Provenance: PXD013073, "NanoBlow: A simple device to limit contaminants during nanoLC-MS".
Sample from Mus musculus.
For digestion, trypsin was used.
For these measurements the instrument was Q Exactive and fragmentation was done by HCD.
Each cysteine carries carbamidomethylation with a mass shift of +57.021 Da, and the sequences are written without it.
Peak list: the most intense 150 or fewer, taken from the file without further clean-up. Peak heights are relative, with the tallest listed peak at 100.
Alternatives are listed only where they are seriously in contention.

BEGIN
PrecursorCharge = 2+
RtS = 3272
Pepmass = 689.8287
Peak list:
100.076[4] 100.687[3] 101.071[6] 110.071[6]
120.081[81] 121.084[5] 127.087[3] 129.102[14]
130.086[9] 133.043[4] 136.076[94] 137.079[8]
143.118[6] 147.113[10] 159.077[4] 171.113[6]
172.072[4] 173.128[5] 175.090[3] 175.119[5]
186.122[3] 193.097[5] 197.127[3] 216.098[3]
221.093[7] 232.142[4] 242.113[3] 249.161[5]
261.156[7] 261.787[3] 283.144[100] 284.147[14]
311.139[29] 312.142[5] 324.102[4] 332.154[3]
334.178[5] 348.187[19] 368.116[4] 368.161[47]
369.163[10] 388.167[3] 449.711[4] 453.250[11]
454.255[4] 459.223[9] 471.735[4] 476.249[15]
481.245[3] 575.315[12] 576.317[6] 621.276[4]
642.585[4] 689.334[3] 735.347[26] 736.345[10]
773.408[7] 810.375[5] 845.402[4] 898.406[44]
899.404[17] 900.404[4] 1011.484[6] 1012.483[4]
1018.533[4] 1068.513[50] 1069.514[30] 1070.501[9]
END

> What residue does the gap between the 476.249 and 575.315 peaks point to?
The observed gap, 99.066, agrees with the residue mass of valine (V), 99.068.

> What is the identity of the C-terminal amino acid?
Lysine [K].

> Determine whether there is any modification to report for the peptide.
Negative.

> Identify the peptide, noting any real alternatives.
FYGLYCVQSGGK [firm]

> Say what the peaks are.
mz,ion
101.071,imm Q
120.081,imm F
121.084,imm F isotope
129.102,y1-H2O
130.086,y1-NH3
133.043,imm C(cam)
136.076,imm Y
137.079,imm Y isotope
143.118,internal GL-CO
147.113,y1
171.113,internal GL
186.122,y2-H2O
193.097,internal YG-CO
216.098,internal QS
221.093,internal YG
261.156,y3
283.144,a2
284.147,a2 isotope
311.139,b2
312.142,b2 isotope
324.102,internal YC
334.178,internal YGL
348.187,y4
368.161,b3
369.163,b3 isotope
388.167,internal CVQ
449.711,y8^2
453.250,a4
454.255,a4 isotope
459.223,y5-NH3
476.249,y5
481.245,b4
575.315,y6
576.317,y6 isotope
735.347,y7
736.345,y7 isotope
898.406,y8
899.404,y8 isotope
900.404,y8 2nd isotope
1068.513,y10
1069.514,y10 isotope